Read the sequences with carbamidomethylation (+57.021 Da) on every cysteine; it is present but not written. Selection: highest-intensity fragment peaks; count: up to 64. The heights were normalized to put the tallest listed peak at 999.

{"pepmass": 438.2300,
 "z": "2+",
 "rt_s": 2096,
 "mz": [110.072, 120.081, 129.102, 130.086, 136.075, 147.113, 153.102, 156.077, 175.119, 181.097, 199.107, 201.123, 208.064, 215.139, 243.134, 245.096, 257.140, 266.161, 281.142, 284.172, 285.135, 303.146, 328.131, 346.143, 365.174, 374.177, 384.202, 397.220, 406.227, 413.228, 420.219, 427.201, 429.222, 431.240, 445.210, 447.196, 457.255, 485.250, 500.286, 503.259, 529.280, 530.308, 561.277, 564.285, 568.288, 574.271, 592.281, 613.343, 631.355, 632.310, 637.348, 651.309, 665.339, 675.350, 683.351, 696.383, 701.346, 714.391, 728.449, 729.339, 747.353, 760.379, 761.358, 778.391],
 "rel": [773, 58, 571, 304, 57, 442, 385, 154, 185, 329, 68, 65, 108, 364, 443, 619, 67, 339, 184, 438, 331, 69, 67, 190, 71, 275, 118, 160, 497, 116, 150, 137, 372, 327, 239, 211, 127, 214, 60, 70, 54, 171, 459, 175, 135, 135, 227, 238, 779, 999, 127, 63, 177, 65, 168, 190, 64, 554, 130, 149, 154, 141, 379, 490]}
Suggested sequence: PM[+15.9949]TVFHK
Est. probability: 90%
Elemental formula: C40H62N10O10S
Matched intensity: 65%
Bond coverage: 6 of 6
Protein: Prolyl endopeptidase-like (PREPL, Q4J6C6)
Organism: Homo sapiens
Residues the ladder does not order: none
Fragment matches:
imm. H: 110.072
imm. F: 120.081
y(1)-H2O: 129.102
y(1)-NH3: 130.086
y(1): 147.113
b(2)-CH4SO: 181.097
int. TV: 201.123
b(2): 245.096
int. FH-CO: 257.140
y(2)-H2O: 266.161
y(2): 284.172
int. FH: 285.135
b(3)-H2O: 328.131
b(3): 346.143
b(6)++: 365.174
int. VFH: 384.202
precursor-CH4SO++: 406.227
y(3)-H2O: 413.228
b(4)-H2O: 427.201
precursor-H2O++: 429.222
y(3): 431.240
b(4): 445.210
int. TVFH: 485.250
y(4): 530.308
a(5): 564.285
b(5)-H2O: 574.271
b(5): 592.281
y(5)-H2O: 613.343
y(5): 631.355
b(6)-CH4SO: 665.339
a(6): 701.346
y(6)-CH4SO: 714.391
b(6): 729.339
y(6)-H2O: 760.379
y(6)-NH3: 761.358
y(6): 778.391

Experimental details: The sample was obtained from Homo sapiens. Fragmentation mode: HCD.